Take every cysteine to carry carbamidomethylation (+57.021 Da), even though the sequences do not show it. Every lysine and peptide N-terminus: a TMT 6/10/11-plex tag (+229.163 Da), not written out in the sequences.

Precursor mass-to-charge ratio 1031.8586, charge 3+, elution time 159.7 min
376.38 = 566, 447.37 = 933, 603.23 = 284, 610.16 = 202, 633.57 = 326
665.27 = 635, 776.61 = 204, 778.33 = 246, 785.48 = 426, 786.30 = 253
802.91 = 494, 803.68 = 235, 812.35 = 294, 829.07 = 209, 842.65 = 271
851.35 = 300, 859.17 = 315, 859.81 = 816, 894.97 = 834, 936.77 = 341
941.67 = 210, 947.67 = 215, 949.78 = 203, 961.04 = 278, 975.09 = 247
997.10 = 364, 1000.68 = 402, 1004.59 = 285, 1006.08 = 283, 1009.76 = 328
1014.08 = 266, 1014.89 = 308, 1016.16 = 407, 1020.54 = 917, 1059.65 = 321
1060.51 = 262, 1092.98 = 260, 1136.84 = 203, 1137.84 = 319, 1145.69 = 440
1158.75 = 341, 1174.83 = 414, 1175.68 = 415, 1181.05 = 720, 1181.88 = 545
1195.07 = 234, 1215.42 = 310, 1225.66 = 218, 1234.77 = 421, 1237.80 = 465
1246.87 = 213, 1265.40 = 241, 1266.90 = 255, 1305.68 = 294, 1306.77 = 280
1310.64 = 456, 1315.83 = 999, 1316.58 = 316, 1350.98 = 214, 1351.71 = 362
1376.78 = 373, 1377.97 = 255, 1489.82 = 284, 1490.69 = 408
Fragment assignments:
y5+: 665.27
y6+ +L: 778.33
y9+ +PAI: 1059.65
y10+ +D: 1174.83
y11+ +M: 1305.68
y12+ +A: 1376.78
y13+ +L: 1489.82
b7+: 1004.59
b12++: 802.91
b13++ +L: 859.81
b14++ +A: 894.97
b19++: 1158.75
b20++ +L: 1215.42
y9+ 13C: 1060.51
y11+ 13C: 1306.77
y12+ 13C: 1377.97
Likeliest peptide: ISAETSWM[Oxidation]NPELLAMDPAILAQYQR
Estimated probability: 90%
Alternatives: nothing close
Molecular formula: C134[13C]4H218N33[15N]O42S2 | Calculated mass: 3092.5514 Da | Explained intensity: 27% | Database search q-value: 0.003 | Observed mass: 3092.554 Da

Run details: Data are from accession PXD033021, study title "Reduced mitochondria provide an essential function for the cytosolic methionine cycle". The origin of the sample is Paratrimastix pyriformis. The sample: material: cells; tmt channels: differential centrifugation subcellular fractions (LOPIT). Digested with trypsin. MS2 spectra: CID, acquired on Orbitrap Fusion. Fragment masses are of low resolution, good to about 0.5 m/z.